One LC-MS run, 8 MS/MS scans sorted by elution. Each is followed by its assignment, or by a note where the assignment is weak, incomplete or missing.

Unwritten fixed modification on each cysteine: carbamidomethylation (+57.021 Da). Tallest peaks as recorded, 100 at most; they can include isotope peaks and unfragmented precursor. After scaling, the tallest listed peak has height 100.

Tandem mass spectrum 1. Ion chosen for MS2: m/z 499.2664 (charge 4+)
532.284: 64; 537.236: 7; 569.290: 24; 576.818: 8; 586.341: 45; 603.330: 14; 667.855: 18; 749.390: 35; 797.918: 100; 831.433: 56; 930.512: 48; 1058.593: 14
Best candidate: SIAQPYEFKVGSTPGKER (confidence 90%)
Explained peaks:
586.341 y5
831.433 y8
930.512 y9
1058.593 y10
603.330 y11^2
667.855 y12^2
749.390 y13^2
797.918 y14^2
532.284 y14^3
537.236 int(PYEF)

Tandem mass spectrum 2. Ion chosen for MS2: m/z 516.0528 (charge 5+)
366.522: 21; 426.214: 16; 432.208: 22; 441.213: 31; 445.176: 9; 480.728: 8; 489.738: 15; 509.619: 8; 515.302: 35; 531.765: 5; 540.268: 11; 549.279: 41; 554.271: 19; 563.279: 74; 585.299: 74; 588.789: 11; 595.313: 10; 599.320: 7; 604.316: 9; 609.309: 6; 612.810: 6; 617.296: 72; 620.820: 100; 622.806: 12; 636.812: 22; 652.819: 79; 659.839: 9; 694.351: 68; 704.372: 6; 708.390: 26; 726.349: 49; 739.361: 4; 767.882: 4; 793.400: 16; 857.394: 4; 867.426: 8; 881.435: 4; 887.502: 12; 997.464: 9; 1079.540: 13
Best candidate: KEEGGRHSPFFAGYRPQFYM[Oxidation]R (confidence 90%)
Explained peaks:
857.394 y6
588.789 y8^2
617.296 y9^2
652.819 y10^2
726.349 y11^2
881.435 b8
441.213 b8^2
489.738 b9^2
563.279 b10^2
636.812 b11^2
793.400 y6-CH4SO
585.299 y9-CH4SO^2
620.820 y10-CH4SO^2
694.351 y11-CH4SO^2
432.208 b8-H2O^2
480.728 b9-H2O^2
554.271 b10-H2O^2

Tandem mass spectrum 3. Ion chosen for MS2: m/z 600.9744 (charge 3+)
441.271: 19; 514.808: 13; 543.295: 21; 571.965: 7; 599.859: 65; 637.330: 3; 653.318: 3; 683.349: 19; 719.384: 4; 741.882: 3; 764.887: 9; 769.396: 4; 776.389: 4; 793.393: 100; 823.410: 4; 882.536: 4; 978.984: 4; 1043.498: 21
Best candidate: SKGYGFVTFRDPEAAR (confidence 90%)
Explained peaks:
543.295 y5
683.349 y12^2
764.887 y13^2
793.393 y14^2
571.965 y15^3
823.410 b8-NH3

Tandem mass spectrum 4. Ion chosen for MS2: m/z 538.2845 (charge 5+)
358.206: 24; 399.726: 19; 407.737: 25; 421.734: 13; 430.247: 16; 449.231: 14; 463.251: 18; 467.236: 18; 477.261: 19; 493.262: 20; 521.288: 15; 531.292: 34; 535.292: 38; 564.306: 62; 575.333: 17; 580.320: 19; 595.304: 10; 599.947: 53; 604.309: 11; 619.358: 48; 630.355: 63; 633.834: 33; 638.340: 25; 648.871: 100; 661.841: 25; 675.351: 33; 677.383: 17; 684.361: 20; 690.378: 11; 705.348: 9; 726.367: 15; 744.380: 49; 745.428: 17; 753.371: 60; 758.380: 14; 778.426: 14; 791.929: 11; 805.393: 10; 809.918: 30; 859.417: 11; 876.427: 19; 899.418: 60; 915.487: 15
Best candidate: SNKHLYVQVIDDTKMHTLASASTK (confidence 90%)
Explained peaks:
493.262 y5
564.306 y6
677.383 y7
778.426 y8
915.487 y9
638.340 y12^2
753.371 y14^2
809.918 y15^2
467.236 b4
580.320 b5
421.734 b7^2
535.292 b9^2
449.231 b4-H2O
726.367 b6-NH3

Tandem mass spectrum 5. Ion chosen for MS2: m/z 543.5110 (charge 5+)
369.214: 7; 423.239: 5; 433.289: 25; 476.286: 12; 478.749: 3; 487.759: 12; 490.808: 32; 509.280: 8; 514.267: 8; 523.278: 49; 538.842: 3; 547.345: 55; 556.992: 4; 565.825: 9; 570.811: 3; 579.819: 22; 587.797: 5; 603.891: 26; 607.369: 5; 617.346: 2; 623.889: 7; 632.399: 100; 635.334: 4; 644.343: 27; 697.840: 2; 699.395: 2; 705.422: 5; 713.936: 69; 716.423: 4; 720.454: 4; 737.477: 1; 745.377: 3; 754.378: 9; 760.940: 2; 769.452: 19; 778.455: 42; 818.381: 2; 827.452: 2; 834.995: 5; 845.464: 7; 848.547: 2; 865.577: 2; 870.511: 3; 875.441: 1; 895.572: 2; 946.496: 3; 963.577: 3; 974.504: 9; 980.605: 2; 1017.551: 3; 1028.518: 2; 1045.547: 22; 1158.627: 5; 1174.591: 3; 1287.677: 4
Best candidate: VKRFNAEEAIEYGLIDKIVRPPR (confidence 99%)
Explained peaks:
737.477 y6
865.577 y7
433.289 y7^2
980.605 y8
490.808 y8^2
547.345 y9^2
603.891 y10^2
632.399 y11^2
713.936 y12^2
476.286 y12^3
778.455 y13^2
834.995 y14^2
556.992 y14^3
870.511 y15^2
716.423 b6
845.464 b7
423.239 b7^2
974.504 b8
487.759 b8^2
1045.547 b9
523.278 b9^2
1158.627 b10
579.819 b10^2
1287.677 b11
644.343 b11^2
754.378 b13^2
607.369 y5-NH3
720.454 y6-NH3
848.547 y7-NH3
963.577 y8-NH3
538.842 y9-NH3^2
623.889 y11-NH3^2
705.422 y12-NH3^2
769.452 y13-H2O^2
699.395 b6-NH3
827.452 b7-H2O
478.749 b8-H2O^2
1028.518 b9-NH3
514.267 b9-H2O^2
570.811 b10-H2O^2
635.334 b11-H2O^2
745.377 b13-H2O^2
1017.551 a9

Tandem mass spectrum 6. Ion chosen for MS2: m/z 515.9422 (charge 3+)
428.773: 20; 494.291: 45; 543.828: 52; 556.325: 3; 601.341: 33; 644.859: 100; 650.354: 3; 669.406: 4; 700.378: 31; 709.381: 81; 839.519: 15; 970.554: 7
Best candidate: GAESDVMGLLLRER (confidence 90%)
Explained peaks:
428.773 y7^2
494.291 y8^2
543.828 y9^2
601.341 y10^2
644.859 y11^2
709.381 y12^2
556.325 y4-NH3
669.406 y5-NH3
839.519 y7-NH3
970.554 y8-NH3
700.378 y12-H2O^2

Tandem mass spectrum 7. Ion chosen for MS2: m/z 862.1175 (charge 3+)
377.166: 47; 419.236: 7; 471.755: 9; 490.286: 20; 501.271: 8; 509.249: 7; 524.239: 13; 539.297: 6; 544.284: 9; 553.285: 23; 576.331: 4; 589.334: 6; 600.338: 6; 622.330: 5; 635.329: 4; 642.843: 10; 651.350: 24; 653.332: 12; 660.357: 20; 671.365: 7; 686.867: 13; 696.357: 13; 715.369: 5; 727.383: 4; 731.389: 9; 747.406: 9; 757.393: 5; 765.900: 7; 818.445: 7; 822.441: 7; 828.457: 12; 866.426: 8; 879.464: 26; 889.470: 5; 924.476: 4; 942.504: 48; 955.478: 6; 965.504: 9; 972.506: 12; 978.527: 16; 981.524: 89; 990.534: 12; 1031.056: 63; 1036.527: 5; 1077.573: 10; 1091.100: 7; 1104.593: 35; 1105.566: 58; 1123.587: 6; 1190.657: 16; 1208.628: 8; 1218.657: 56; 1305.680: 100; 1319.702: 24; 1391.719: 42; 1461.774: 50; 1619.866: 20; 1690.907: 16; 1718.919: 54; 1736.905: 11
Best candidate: ETLRNTLNYLTAASAVKDVFPSSS (confidence 99%)
Explained peaks:
377.166 y4
524.239 y5
866.426 y8
965.504 y9
1036.527 y10
1123.587 y11
715.369 b6
828.457 b7
942.504 b8
471.755 b8^2
1105.566 b9
553.285 b9^2
1218.657 b10
1319.702 b11
660.357 b11^2
1461.774 b13
731.389 b13^2
1619.866 b15
1718.919 b16
981.524 b18^2
1031.056 b19^2
1104.593 b20^2
924.476 b8-H2O
544.284 b9-H2O^2
651.350 b11-H2O^2
686.867 b12-H2O^2
765.900 b14-H2O^2
972.506 b18-H2O^2
1077.573 a9
1190.657 a10

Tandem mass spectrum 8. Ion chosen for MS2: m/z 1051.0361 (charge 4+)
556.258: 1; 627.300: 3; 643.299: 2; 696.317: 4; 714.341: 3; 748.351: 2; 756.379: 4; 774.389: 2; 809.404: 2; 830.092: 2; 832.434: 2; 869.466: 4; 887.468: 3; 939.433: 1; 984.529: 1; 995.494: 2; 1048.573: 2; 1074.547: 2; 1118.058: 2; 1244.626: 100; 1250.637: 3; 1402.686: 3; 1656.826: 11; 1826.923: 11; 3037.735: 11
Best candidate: SLTETELLPITEADSIPSASGVYAVYDKSDELQFVGISR (confidence 60%)
Explained peaks:
1048.573 y9
1250.637 y11
1656.826 y14
1826.923 y16
995.494 y17^2
1244.626 y23^2
830.092 y23^3
774.389 b7
887.468 b8
984.529 b9
643.299 b6-H2O
756.379 b7-H2O
869.466 b8-H2O
627.300 int(PITEAD)

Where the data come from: The material is from Arabidopsis thaliana. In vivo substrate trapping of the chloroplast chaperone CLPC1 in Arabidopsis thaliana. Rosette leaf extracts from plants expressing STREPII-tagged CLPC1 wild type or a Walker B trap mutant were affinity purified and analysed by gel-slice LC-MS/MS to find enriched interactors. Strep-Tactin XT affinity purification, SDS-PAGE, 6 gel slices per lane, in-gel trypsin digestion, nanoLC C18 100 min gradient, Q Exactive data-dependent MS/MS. Sample conditions: material: rosette leaf, StrepTactin affinity eluate. Digest: trypsin. These spectra were measured on Q Exactive.